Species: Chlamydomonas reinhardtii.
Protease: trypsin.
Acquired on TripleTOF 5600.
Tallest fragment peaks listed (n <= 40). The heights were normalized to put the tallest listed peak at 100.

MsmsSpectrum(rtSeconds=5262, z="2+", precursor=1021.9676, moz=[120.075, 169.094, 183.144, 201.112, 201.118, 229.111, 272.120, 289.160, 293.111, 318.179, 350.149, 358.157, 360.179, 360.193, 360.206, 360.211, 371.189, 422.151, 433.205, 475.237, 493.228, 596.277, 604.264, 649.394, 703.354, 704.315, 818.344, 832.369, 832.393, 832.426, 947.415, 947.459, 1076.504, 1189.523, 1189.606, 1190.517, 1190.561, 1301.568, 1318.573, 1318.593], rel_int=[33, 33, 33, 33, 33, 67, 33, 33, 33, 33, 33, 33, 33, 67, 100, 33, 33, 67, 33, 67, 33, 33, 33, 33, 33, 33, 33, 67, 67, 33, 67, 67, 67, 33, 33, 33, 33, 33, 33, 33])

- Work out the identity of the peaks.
  289.160 y3; 318.179 int LFG; 358.157 int LED; 360.193 y4; 422.151 int YEE; 433.205 b4; 596.277 b5; 604.264 y6; 832.369 y8; 947.415 y9; 1189.523 y11; 1190.517 y11 13C; 1301.568 y12-NH3; 1318.573 y12

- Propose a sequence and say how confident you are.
  DLFGYEELEDEVEDAGGR
Confidence in the match: high
Other contenders: none

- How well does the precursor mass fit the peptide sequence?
  The m/z calculates to 1021.9449, so the error is +22.2 ppm.

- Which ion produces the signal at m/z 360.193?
  m/z 360.193 is identified as y4, representing the last 4 residues (AGGR), charge 1+.

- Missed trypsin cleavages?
  Count: 0.

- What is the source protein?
  S1 motif domain-containing protein (CHLRE_09g403182v5, A0A2K3DF59), residues 147 to 164.